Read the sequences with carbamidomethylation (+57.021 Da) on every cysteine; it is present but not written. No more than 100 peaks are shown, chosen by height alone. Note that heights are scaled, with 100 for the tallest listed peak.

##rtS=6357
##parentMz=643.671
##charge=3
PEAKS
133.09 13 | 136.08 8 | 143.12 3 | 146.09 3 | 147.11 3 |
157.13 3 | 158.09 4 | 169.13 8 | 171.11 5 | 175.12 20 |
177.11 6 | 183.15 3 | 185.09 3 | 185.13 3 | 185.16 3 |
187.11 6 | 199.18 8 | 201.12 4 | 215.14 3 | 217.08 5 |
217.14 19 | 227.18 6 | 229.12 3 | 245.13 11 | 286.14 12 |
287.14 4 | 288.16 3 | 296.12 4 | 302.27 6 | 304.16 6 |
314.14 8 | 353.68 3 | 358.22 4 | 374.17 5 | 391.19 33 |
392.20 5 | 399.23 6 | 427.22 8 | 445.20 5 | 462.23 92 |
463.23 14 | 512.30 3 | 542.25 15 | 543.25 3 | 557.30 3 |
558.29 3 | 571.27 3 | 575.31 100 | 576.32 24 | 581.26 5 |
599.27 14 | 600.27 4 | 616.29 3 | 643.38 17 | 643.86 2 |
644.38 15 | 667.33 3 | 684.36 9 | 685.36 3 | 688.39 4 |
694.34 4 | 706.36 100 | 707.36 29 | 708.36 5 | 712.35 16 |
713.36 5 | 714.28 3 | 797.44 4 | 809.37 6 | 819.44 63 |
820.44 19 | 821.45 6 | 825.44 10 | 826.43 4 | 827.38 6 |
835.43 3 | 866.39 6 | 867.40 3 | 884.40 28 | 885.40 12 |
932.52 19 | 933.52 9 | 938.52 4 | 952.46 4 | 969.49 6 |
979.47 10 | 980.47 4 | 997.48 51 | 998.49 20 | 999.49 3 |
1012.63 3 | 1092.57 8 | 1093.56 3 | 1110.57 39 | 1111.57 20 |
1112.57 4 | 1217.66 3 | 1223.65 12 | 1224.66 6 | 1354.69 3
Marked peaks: 143.12: a2; 157.13: internal LA-CO; 158.09: y1-NH3; 171.11: b2; 175.12: y1; 185.09: internal PS; 185.13: internal LA; 199.18: internal LL-CO; 201.12: internal LD-CO; 217.08: internal SE; 217.14: internal LM-CO; 227.18: internal LL; 229.12: internal LD; 245.13: internal LM; 286.14: b3; 287.14: y2-NH3; 288.16: y5^2; 296.12: internal PSE-H2O; 304.16: y2; 314.14: internal PSE; 353.68: y6^2; 358.22: internal LLM; 374.17: y3-NH3; 391.19: y3; 392.20: y3 M+1; 399.23: internal LDGL; 427.22: internal PSEL; 445.20: y4-NH3; 462.23: y4; 463.23: y4 M+1; 542.25: internal PSELD; 543.25: internal PSELD M+1; 557.30: y5-H2O; 558.29: y5-NH3; 571.27: a6; 575.31: y5; 576.32: y5 M+1; 581.26: b6-H2O; 599.27: b6; 600.27: b6 M+1; 684.36: a7; 685.36: a7 M+1; 694.34: b7-H2O; 706.36: y6; 707.36: y6 M+1; 708.36: y6 M+2; 712.35: b7; 713.36: b7 M+1; 809.37: b8-H2O; 819.44: y7; 820.44: y7 M+1; 821.45: y7 M+2; 827.38: b8; 866.39: b9-H2O; 884.40: b9; 885.40: b9 M+1; 932.52: y8; 933.52: y8 M+1; 969.49: a10; 979.47: b10-H2O; 980.47: b10-H2O M+1; 997.48: b10; 998.49: b10 M+1; 999.49: b10 M+2; 1092.57: b11-H2O; 1110.57: b11; 1111.57: b11 M+1; 1112.57: b11 M+2; 1217.66: y11; 1223.65: b12; 1224.66: b12 M+1; 1354.69: b13
Assignment: LGDPSELDGLLLMLASER
Chance of being right: 0.99
PTMs: none | Elemental formula: C83H141N21O29S | Calculated monoisotopic mass: 1927.9925 Da | Matched intensity: 87% | Backbone bonds with an ion: 14 of 17 | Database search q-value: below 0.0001 | Organism: Ectocarpus siliculosus | Observed mass: 1927.991 Da

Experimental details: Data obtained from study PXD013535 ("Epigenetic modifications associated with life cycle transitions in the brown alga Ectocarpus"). The sample was obtained from Ectocarpus siliculosus. Sample details: strain: Ec32; material: histones from isolated nuclei; extract: acid-extracted histones, SDS-PAGE gel band, protease digest. Digestion was done with trypsin. Spectra from Q Exactive HF-X, fragmentation method HCD.